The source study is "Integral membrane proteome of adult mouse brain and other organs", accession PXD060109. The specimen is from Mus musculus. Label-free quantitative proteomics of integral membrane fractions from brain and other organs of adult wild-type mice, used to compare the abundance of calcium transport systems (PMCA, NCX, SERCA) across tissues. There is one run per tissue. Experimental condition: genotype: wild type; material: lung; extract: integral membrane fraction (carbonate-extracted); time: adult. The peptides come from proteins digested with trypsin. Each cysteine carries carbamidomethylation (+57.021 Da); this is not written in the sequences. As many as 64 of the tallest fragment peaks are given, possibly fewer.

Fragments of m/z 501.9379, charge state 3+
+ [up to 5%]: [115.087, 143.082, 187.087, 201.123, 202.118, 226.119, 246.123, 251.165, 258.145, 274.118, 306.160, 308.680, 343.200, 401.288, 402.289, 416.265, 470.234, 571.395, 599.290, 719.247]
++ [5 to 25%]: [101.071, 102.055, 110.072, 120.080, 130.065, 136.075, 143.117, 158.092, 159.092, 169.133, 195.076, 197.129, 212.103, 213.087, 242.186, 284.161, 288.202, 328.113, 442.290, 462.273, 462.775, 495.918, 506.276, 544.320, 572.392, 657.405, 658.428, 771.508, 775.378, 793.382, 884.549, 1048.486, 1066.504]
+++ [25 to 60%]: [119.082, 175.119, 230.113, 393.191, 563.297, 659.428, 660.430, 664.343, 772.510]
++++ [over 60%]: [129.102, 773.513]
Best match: IKPVSWETGISMR
Confidence in the match: high
Not ruled out: none found
Modified residues: none
Chemical formula: C67H110N18O19S
Calculated monoisotopic mass: 1502.7915 Da
Bonds covered: 9 of 12
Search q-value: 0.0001
Precursor neutral mass: 1502.792 Da
Order not shown by the fragments: I1-K2, P3-V4, S5-W6
Ion assignments:
664.343: y6
563.297: y5
175.119: y1
393.191: y3
159.092: immonium W
506.276: y4
793.382: y7
1048.486: y9-H2O
1066.504: y9
102.055: immonium E
284.161: internal-PVS
158.092: y1-NH3
775.378: y7-H2O
242.186: b2
258.145: internal-GIS
306.160: y2
Probable co-eluting peptide: TQLSAVLLR, charge 2, m/z 500.81; its peaks: b2 230.113, y2 288.202, b3 343.200, y3 401.288, y5 571.395, y6 658.428, y7 771.508